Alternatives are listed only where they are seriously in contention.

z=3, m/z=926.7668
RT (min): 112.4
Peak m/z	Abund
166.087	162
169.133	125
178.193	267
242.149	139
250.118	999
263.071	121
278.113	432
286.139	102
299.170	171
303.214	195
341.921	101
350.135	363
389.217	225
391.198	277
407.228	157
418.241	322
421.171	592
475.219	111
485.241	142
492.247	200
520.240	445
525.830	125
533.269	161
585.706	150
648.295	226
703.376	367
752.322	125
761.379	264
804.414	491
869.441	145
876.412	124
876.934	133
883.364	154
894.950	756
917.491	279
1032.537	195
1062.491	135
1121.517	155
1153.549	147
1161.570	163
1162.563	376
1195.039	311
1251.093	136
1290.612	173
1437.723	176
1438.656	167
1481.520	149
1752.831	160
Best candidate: NYIM[Oxidation]DFQVGKEFEEDLTGIDDRK, 0.99
Elemental formula: C121H184N30O43S | Theoretical neutral mass: 2777.2854 Da | Error: -2.5 ppm | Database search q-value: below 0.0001 | Protein match: Retinol-binding protein 1 (RBP1, P09455) | Taxon: Homo sapiens | Observed mass: 2777.279 Da | Order not shown by the fragments: N1-Y2, M4-V8, G9-F12, G18-I19, R22-K23
Fragment ions:
* 250.118 = a2+
* 278.113 = b2+
* 286.139 = internal GID
* 303.214 = y2+
* 391.198 = b3+
* 418.241 = y3+
* 533.269 = y4+
* 703.376 = y6+
* 804.414 = y7+
* 876.412 = y15++
* 917.491 = y8+
* 1032.537 = y9+
* 1161.570 = y10+
* 1251.093 = y21++
* 1290.612 = y11+

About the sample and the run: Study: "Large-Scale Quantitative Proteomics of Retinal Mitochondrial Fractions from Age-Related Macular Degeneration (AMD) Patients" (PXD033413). Sample organism: Homo sapiens. The sample: material: retinal pigment epithelium, organelle-enriched fraction; clinical group: no AMD (Minnesota Grading System stage 1). The peptides result from digestion with trypsin. What were the spectra measured on? Orbitrap Fusion Lumos.